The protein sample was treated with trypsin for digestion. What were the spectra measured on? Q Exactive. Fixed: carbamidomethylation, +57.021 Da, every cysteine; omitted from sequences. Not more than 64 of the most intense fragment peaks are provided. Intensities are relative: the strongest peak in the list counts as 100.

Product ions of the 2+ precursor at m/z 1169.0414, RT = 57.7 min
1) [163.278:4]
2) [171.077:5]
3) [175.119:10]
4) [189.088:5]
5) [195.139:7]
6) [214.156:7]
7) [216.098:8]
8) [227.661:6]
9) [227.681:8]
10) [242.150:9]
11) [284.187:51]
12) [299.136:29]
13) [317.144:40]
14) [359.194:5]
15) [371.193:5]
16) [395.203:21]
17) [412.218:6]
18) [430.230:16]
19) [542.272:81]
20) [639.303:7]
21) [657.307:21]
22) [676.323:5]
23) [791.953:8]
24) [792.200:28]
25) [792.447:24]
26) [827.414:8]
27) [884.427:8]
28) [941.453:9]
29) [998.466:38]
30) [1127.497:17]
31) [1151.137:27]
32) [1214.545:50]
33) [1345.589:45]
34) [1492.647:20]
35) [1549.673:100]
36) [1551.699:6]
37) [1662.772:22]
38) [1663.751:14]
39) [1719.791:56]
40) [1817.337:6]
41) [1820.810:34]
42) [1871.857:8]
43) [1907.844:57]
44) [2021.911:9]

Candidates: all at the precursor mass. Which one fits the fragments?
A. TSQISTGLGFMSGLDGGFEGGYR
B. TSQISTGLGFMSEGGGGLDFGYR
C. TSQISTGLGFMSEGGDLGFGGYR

B
Matched b and y ions: 14 for A, 20 for B and 17 for C.

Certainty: very strong, 99%
Peak labels: 171.077 b2-H2O, 175.119 y1, 189.088 b2, 214.156 int QI-CO, 216.098 int SQ, 242.150 int QI, 299.136 b3-H2O, 317.144 b3, 359.194 int ISTG, 395.203 y3, 412.218 b4-H2O, 430.230 b4, 542.272 y4, 657.307 y5, 827.414 y7, 884.427 y8, 941.453 y9, 998.466 y10, 1127.497 y11, 1214.545 y12, 1345.589 y13, 1492.647 y14, 1549.673 y15, 1662.772 y16, 1663.751 b18-NH3, 1719.791 y17, 1820.810 y18, 1907.844 y19